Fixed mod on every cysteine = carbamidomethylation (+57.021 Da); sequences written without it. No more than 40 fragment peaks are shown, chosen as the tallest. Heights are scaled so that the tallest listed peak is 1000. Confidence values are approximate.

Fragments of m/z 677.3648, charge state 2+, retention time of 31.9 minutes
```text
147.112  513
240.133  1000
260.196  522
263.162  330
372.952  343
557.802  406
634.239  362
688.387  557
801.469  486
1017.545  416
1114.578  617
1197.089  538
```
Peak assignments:
147.112 → y1
260.196 → y2
688.387 → y6
801.469 → y7
1017.545 → y9
557.802 → y10++
240.133 → b2
Peptide call: [Gln->pyro-Glu]-QKPSEIEDAIIK
Estimated probability: 99%
Mods: cyclisation to pyroglutamate on the N-terminus | Molecular formula: C60H100N14O21 | Monoisotopic mass: 1352.7187 Da | Mass error: -2.7 ppm | Observed mass: 1352.715 Da

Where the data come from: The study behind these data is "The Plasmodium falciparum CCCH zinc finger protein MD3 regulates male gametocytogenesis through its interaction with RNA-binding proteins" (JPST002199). Experimental condition: organism: Plasmodium falciparum. The enzyme used for digestion was trypsin. Fragmentation = HCD.